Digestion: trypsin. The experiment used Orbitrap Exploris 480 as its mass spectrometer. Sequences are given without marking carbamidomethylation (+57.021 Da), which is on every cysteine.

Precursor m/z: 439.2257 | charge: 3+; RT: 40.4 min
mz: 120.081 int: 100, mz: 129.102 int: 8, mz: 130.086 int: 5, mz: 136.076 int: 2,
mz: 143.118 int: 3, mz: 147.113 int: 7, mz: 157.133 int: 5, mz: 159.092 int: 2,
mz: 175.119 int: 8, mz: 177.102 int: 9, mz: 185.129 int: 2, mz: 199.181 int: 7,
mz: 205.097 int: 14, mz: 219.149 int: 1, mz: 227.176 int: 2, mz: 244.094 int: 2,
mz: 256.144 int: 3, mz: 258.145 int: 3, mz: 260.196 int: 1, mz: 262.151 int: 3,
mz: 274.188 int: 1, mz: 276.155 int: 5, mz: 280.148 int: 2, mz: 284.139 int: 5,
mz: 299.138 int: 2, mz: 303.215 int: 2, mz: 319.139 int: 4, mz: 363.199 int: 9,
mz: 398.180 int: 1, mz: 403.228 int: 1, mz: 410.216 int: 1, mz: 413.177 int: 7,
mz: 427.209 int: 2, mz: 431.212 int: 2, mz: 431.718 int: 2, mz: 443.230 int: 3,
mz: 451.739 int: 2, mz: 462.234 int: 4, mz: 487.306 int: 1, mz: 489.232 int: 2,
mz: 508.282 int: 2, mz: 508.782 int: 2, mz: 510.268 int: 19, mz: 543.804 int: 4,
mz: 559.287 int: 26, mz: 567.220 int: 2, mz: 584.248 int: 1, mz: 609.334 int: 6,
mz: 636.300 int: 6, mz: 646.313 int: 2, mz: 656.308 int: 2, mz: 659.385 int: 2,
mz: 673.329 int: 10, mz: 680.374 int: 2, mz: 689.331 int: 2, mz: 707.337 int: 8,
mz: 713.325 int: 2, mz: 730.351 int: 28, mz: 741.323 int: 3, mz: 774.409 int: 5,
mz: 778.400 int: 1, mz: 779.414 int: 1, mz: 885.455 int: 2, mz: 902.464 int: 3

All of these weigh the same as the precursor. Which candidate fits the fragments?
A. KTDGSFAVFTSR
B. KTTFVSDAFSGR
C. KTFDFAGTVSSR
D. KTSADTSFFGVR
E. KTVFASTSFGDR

KTDGSFAVFTSR, listed as A.

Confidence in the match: confident
Identified fragments:
immonium F	120.081
y4	510.268
y3	363.199
b7	707.337
y1	175.119
y5	609.334
b6	636.300
y2	262.151
b5	489.232
y6	680.374
b7-H2O	689.331